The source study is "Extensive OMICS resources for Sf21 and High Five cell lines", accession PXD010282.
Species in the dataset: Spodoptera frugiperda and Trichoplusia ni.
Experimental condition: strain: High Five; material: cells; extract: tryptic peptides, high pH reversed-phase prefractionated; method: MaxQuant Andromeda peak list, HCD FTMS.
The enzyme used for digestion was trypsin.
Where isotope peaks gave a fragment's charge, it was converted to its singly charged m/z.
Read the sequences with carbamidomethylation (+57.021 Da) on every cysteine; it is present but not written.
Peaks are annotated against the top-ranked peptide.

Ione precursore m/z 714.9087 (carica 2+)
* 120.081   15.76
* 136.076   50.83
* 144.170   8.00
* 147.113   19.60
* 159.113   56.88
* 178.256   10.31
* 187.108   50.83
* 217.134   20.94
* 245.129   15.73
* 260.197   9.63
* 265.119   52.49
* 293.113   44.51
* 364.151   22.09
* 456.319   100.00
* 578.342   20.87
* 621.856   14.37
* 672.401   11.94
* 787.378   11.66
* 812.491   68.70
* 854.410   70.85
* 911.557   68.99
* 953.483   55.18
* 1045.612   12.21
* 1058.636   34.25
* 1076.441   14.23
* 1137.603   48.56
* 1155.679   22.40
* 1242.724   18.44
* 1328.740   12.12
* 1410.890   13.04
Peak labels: 120.081: imm F; 147.113: y(1); 159.113: a(2); 187.108: b(2); 217.134: internal PF-CO; 245.129: internal PF; 260.197: y(2); 456.319: y(4); 578.342: y(10)(2+); 621.856: y(11)(2+); 812.491: y(7); 911.557: y(8); 1155.679: y(10)
Peptide matches:
#1 SVSPFVNEIPVLK | high, 99%
PTMs: none
Calculated monoisotopic mass: 1427.8024 Da
Share of listed intensity explained: 50%
Backbone bonds with an ion: 7 of 12
Organism: Trichoplusia ni
Order not fixed by the main ion series: S1-V2, P4-F5, N7-I9, P10-V11